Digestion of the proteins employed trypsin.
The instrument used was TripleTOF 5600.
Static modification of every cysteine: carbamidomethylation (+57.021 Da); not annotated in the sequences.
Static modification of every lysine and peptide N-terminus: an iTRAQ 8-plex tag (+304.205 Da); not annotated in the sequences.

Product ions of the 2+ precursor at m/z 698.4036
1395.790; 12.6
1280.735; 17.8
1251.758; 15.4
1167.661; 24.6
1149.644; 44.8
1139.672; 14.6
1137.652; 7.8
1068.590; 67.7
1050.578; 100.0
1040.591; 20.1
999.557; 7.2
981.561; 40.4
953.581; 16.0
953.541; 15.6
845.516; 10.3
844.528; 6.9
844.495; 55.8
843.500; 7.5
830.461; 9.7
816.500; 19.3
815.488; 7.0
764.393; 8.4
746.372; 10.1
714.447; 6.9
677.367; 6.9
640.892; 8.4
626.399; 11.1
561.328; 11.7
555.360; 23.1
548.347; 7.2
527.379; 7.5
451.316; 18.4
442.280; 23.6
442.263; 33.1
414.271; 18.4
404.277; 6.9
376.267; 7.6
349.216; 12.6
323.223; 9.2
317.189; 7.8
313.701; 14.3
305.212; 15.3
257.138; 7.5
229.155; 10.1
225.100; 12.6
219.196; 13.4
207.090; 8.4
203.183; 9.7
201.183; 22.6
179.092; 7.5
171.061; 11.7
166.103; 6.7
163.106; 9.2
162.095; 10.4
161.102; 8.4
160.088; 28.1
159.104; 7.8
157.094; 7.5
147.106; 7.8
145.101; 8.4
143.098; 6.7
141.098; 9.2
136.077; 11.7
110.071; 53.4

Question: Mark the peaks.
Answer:
229.155 → y(2)
442.280 → b(1)
555.360 → b(2)
626.399 → b(3)
844.495 → b(5)
981.561 → b(6)
1068.590 → b(7)
1167.661 → b(8)
1280.735 → b(9)
1050.578 → b(7)-H2O
1149.644 → b(8)-H2O
414.271 → a(1)
1040.591 → a(7)
1139.672 → a(8)
207.090 → int. HS-H2O
225.100 → int. HS
110.071 → imm(H)
305.212 → whole tag

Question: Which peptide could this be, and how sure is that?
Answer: {"HIAAFHSVLP": "99%"}

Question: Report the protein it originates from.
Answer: Protein SCO2 homolog, mitochondrial (Sco2, Q8VCL2), residues 246 to 255.

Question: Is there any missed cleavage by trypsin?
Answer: None were missed.

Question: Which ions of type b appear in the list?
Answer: b1, b2, b3, b5, b6, b7, b8 and b9.

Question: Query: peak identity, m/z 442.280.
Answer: m/z 442.280 represents b(1), namely the first residue (H), charge 1+.